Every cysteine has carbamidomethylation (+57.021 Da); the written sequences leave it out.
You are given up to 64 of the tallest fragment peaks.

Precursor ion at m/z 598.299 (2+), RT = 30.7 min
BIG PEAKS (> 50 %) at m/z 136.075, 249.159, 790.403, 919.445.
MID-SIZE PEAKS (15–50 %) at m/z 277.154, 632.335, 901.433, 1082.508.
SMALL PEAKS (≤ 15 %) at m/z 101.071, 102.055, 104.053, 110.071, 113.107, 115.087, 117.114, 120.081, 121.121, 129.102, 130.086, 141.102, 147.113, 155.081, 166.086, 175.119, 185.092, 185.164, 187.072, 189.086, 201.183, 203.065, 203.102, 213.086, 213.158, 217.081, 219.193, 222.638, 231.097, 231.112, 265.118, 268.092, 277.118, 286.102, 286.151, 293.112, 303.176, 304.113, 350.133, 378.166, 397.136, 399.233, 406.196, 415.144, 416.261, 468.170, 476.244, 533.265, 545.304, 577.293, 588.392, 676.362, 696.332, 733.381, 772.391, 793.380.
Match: IYEGTSEIQR [99%]
Modified residues: none; Chemical formula: C51H82N14O19; Monoisotopic mass: 1194.5881 Da; Matched intensity: 75%; Bonds covered: 9 of 9; From protein: Short-chain specific acyl-CoA dehydrogenase, mitochondrial (ACADS, P16219); Organism: Homo sapiens; Residues whose order the peaks leave open: none
Peak labels:
y1: 175.12
y2: 303.18
y3: 416.26
y4: 545.30
y5: 632.34
y6: 733.38
y7: 790.40
y8: 919.45
y9: 1082.51
b2: 277.15
b3: 406.20
y2-NH3: 286.15
y3-NH3: 399.23
y7-H2O: 772.39
y8-H2O: 901.43
a2: 249.16
internal EG: 187.07
internal TS: 189.09
internal SE: 217.08
internal YE-CO: 265.12
internal YE: 293.11
internal YEG: 350.13
imm Q: 101.07
imm E: 102.06
imm Y: 136.08

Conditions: The analysed material came from Homo sapiens. Conditions of this sample: material: kidney tissue; method: LC-MS/MS, Q Exactive HF. The method of fragmentation was HCD.